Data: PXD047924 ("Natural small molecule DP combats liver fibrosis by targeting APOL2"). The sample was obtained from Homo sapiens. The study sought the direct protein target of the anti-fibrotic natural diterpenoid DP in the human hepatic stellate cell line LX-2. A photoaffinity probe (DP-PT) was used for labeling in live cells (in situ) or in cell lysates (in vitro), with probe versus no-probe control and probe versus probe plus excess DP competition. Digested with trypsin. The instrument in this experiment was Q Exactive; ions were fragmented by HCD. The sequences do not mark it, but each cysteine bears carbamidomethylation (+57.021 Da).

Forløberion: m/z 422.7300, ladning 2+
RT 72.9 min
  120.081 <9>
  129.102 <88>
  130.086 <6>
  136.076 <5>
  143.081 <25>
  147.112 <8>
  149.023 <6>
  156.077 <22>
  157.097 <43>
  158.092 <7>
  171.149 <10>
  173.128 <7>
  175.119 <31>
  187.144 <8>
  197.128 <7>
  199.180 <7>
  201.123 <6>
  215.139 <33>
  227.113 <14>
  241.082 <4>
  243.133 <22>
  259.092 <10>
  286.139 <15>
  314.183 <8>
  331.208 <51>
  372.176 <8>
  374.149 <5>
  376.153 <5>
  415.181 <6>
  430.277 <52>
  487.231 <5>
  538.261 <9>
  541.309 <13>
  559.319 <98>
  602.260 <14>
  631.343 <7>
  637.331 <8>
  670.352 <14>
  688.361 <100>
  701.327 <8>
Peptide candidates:
  (carb)-LEEAALR: probable
Modified residues: carbamylation on the N-terminus
Molecular formula: C35H61N11O13
Calculated monoisotopic mass: 843.4450 Da
Bonds covered: 4 of 6
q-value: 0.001
Order taken from the database: A4-L6
Interpreted peaks: 129.10 a(1) | 143.08 AA internal | 157.10 b(1) | 158.09 y(1)-NH3 | 175.12 y(1) | 241.08 EE-H2O internal | 259.09 EE internal | 286.14 b(2) | 415.18 b(3) | 430.28 y(4) | 541.31 y(5)-H2O | 559.32 y(5) | 688.36 y(6)